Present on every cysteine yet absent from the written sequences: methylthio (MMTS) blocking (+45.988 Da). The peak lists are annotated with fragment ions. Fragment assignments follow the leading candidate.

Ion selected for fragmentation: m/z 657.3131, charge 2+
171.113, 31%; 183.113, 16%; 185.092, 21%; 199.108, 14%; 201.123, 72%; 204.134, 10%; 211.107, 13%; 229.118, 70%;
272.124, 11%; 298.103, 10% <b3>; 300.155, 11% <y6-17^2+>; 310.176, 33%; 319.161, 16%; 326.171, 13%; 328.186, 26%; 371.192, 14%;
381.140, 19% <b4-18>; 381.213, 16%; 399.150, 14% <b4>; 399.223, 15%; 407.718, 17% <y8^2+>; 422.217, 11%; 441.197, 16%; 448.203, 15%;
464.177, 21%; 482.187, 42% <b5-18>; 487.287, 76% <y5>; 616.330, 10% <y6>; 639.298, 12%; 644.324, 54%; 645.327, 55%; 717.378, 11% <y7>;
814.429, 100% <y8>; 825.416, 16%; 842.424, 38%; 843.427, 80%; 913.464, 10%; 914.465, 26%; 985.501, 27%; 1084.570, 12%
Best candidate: [-17.0265]-QADTTPTEPGSVK
Confidence in the match: almost certain
Next best: none
Chemical formula: C55H88N14O23; Theoretical neutral mass: 1312.6147 Da; Explained intensity: 28%; Bond coverage: 6 of 12; Species: Marchantia polymorpha; Order taken from the database: Q1-D3, P9-K13

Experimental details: The analysed material came from Marchantia polymorpha. Proteins were subjected to digestion with trypsin. MS/MS on Orbitrap Exploris 480, fragmentation by HCD.